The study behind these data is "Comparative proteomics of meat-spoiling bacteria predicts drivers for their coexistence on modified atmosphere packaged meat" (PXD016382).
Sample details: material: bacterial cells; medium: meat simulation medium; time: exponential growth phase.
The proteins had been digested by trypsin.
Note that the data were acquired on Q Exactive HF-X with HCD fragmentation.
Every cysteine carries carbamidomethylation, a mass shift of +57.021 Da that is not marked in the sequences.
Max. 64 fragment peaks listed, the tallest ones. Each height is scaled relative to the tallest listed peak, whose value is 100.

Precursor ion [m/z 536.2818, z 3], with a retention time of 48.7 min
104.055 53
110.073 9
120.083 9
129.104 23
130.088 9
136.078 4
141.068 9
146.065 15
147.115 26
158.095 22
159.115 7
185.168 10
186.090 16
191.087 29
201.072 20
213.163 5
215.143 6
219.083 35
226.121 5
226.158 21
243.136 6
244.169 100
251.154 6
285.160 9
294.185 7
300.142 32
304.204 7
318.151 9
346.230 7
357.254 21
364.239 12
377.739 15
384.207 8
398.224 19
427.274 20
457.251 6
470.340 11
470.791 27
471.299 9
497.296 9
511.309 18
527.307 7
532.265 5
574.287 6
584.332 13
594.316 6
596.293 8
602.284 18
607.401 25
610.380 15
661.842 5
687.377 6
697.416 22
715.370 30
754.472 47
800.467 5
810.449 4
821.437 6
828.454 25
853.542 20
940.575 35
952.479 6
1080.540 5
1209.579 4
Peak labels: 104.055 imm(M), 110.073 imm(H), 120.083 imm(F), 129.104 y1-H2O, 130.088 y1-NH3, 136.078 imm(Y), 147.115 y1, 158.095 a2, 186.090 b2, 285.160 b3, 294.185 y2, 457.251 y3, 532.265 y8-NH3^2, 594.316 y4, 596.293 y9-H2O^2, 661.842 y10^2, 821.437 y6, 952.479 y7, 1080.540 y8, 1209.579 y9
Candidate: NAVIEQMNLHYFK (0.99)
Modified residues: none
Elemental formula: C73H111N19O20S
Bond coverage: 10 of 12
Stretches of unproven order: N1-A2, N8-L9